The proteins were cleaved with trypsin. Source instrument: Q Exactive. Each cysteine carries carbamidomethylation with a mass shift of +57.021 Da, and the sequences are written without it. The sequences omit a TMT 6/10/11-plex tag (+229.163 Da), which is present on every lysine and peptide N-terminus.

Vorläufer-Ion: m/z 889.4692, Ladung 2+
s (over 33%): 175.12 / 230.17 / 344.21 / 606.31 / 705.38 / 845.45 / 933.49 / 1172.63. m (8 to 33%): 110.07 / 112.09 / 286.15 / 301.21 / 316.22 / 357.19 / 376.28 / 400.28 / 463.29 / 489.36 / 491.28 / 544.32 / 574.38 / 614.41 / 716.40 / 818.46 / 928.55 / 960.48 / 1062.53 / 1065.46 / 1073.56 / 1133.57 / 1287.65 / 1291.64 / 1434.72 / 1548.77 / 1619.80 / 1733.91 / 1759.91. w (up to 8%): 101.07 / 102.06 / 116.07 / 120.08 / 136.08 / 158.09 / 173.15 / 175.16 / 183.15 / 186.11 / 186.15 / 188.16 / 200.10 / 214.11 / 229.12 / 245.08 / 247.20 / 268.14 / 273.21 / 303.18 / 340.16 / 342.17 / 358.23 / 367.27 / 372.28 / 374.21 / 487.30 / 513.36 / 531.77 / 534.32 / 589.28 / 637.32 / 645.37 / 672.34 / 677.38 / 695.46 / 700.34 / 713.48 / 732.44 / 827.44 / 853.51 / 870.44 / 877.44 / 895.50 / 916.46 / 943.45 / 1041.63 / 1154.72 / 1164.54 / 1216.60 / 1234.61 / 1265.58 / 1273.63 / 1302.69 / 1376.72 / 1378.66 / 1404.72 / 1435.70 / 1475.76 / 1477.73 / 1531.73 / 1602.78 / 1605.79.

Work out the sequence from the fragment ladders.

Since the precursor at m/z 889.4692 has charge 2+, its neutral mass is 1776.924 Da.

y series, C-terminal residue first, counted from water plus a proton (19.018):
y1 175.12: +156.10 = R
y2 303.18: +128.06 = Q
y3 374.21: +71.03 = A
y4 487.30: +113.09 = L/I
y5 544.32: +57.02 = G
y6 645.37: +101.05 = T
y7 716.40: +71.03 = A
y8 845.45: +129.05 = E
y9 960.48: +115.03 = D
y10 1073.56: +113.08 = L/I
y11 1172.63: +99.07 = V
y12 1287.65: +115.02 = D
y13 1434.72: +147.07 = F
What remains between the final y ion and the whole peptide (MH+)? 343.21 = N with the terminal +229.16

b ladder as read from the N-terminus, with a proton (1.007) as the base:
b1 344.21: +343.20 = N with the terminal +229.16
b2 491.28: +147.07 = F
b3 606.31: +115.03 = D
b4 705.38: +99.07 = V
b5 818.46: +113.08 = L/I
b6 933.49: +115.03 = D
b7 1062.53: +129.04 = E
b8 1133.57: +71.04 = A
b9 1234.61: +101.04 = T
b10 1291.64: +57.03 = G
b11 1404.72: +113.08 = L/I
b12 1475.76: +71.04 = A
Remaining mass between the last b ion and MH+ - H2O: 284.16 = a gap (could be Q + R, in either order)

The spectrum matches NFDVLDEATGLAQR, whose calculated mass is 1776.921 Da. The ladders do not distinguish L from I.

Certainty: almost certain, 99%
Peaks accounted for: {"175.12": "y1", "303.18": "y2", "374.21": "y3", "487.30": "y4", "544.32": "y5", "645.37": "y6", "716.40": "y7", "845.45": "y8", "960.48": "y9", "1073.56": "y10", "1172.63": "y11", "1287.65": "y12", "1434.72": "y13", "344.21": "b1", "491.28": "b2", "606.31": "b3", "705.38": "b4", "818.46": "b5", "933.49": "b6", "1062.53": "b7", "1133.57": "b8", "1234.61": "b9", "1291.64": "b10", "1404.72": "b11", "1475.76": "b12", "158.09": "y1-17", "286.15": "y2-17", "357.19": "y3-17", "827.44": "y8-18", "943.45": "y9-17", "589.28": "b3-17", "916.46": "b6-17", "1216.60": "b9-18", "1273.63": "b10-18", "316.22": "a1", "463.29": "a2", "677.38": "a4", "1376.72": "a11", "200.10": "internal AQ", "229.12": "internal LD", "245.08": "internal DE", "101.07": "imm Q", "102.06": "imm E", "112.09": "imm R-17", "120.08": "imm F", "230.17": "cleaved tag"}